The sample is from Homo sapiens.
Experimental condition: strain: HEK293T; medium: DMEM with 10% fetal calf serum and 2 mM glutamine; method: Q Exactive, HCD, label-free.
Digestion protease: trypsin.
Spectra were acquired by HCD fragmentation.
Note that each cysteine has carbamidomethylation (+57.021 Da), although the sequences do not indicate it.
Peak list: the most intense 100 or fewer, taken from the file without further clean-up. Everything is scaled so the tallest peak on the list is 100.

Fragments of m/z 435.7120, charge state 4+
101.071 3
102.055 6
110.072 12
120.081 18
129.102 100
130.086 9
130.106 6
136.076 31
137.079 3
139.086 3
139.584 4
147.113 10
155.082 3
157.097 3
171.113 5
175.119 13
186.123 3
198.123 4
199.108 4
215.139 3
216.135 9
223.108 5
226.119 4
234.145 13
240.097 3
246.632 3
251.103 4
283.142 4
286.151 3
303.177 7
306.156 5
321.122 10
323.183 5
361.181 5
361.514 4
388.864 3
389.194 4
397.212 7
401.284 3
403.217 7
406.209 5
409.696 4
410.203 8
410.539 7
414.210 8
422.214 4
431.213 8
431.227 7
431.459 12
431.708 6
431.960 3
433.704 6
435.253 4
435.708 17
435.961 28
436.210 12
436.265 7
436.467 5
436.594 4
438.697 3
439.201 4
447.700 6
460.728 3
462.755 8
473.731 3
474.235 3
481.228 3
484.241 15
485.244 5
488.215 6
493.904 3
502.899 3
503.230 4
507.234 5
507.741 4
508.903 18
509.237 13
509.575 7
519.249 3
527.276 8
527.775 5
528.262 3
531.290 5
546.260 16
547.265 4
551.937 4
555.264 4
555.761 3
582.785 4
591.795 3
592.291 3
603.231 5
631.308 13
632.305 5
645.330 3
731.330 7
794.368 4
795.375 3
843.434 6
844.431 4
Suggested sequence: SKTDRDDKYFSYSK [almost certain, 99%]
Mods: none; Molecular formula: C76H114N20O27; Calculated monoisotopic mass: 1738.8162 Da; Precursor mass error: +1.5 ppm; Explained intensity: 57%; Measured neutral mass: 1738.819 Da; Residues the ladder does not order: S1-K2, T3-D6, D7-K8
Peak annotations: F immonium = 120.081, y1-H2O = 129.102, y1-NH3 = 130.086, y1-H2O+i = 130.106, Y immonium = 136.076, Y immonium+i = 137.079, y1 = 147.113, b2-H2O = 198.123, y3²⁺ = 199.108, b2 = 216.135, y2 = 234.145, y3 = 397.212, precursor-H2O⁴⁺ = 431.213, precursor-NH3⁴⁺ = 431.459, precursor-NH3⁴⁺+i = 431.708, precursor-NH3⁴⁺+2i = 431.960, precursor⁴⁺ = 435.708, precursor⁴⁺+i = 435.961, precursor⁴⁺+2i = 436.210, b8²⁺ = 473.731, b8²⁺+i = 474.235, y4 = 484.241, y4+i = 485.244, b12³⁺ = 502.899, b12³⁺+i = 503.230, y12³⁺ = 508.903, y12³⁺+i = 509.237, y12³⁺+2i = 509.575, y8²⁺ = 519.249, b9-H2O²⁺ = 546.260, b9²⁺ = 555.264, b9²⁺+i = 555.761, y5 = 631.308, y5+i = 632.305, y6 = 794.368, y6+i = 795.375